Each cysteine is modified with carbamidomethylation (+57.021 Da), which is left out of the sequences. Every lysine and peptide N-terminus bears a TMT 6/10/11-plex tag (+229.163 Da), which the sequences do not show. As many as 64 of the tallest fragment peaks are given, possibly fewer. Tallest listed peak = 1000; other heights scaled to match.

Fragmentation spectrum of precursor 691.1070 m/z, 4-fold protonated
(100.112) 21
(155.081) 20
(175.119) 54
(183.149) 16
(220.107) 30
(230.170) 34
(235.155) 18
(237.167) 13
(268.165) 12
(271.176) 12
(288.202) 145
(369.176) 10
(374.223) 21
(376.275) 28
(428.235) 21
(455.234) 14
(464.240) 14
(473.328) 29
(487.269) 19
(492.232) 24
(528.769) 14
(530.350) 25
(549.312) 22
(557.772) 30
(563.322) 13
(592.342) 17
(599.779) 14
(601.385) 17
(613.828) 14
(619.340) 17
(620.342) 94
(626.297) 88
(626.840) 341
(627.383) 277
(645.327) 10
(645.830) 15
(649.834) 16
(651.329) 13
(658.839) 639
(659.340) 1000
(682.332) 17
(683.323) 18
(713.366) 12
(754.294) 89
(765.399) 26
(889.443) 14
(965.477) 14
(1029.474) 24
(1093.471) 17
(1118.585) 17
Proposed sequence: ADAPENNGQAEQPIPGVDGAAGPK - 0.90
Modifications: only the fixed ones
Precursor error: -3.4 ppm
Share of listed intensity explained: 6%
Order not fixed by the main ion series: A1-A3, P4-E5, N6-I14, P15-A20
Peak identities: 230.17 (cleaved tag); 237.17 (y2²⁺); 376.28 (y1); 473.33 (y2); 487.27 (b3); 530.35 (y3); 549.31 (y10²⁺); 601.39 (y4); 713.37 (b5)
Looks chimeric with: M(+15.99)DM(+15.99)DPLELR, charge 2, m/z 690.84; its peaks: 175.12 (y1); 288.20 (y2); 492.23 (b2); 627.38 (y5); 754.29 (b4); 889.44 (y7); 1093.47 (b7)

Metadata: Organism of origin: Oceanidesulfovibrio marinus. The sample: run type: fraction series; strain: CS1; material: cells. The digesting enzyme was trypsin. Setup: Q Exactive Plus, HCD.